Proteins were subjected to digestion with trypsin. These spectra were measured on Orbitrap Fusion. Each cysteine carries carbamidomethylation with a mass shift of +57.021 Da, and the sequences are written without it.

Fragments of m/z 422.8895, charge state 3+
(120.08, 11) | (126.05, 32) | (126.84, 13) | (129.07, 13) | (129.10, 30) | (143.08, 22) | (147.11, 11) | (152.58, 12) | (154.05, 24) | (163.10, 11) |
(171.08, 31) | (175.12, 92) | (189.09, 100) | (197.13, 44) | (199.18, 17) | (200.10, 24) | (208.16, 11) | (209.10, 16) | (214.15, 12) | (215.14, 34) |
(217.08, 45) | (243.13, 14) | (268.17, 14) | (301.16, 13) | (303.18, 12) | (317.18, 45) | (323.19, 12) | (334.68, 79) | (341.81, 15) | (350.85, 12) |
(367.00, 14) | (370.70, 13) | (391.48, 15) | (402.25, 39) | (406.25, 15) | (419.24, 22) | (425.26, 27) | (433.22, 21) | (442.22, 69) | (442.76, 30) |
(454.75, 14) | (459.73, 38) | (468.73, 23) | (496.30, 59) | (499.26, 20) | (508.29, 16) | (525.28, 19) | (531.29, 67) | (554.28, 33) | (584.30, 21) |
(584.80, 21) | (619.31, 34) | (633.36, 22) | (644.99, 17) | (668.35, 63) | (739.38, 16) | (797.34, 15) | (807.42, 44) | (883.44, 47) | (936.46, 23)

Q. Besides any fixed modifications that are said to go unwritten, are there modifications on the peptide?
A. No, none.

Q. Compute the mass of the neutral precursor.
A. The m/z less the proton mass (1.00728), all multiplied by 3, is 1265.647 Da.

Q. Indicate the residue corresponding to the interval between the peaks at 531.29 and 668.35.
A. The gap comes to 137.06. The residue that fits is histidine (H), residue mass 137.06.

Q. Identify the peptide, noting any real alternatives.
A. AAQLGSAHEVQR
Confidence: 0.99

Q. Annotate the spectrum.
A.
143.08 → b_2
175.12 → y_1
303.18 → y_2
334.68 → y_5^2
402.25 → y_3
442.22 → y_8^2
531.29 → y_4
554.28 → y_10-NH3^2
668.35 → y_5
739.38 → y_6
883.44 → y_8
Another precursor seems to contribute: SELESSHALHR/3 at m/z 422.55, with b_2 217.08, y_3 425.26, y_4 496.30, y_5 633.36, y_7 807.42, y_8 936.46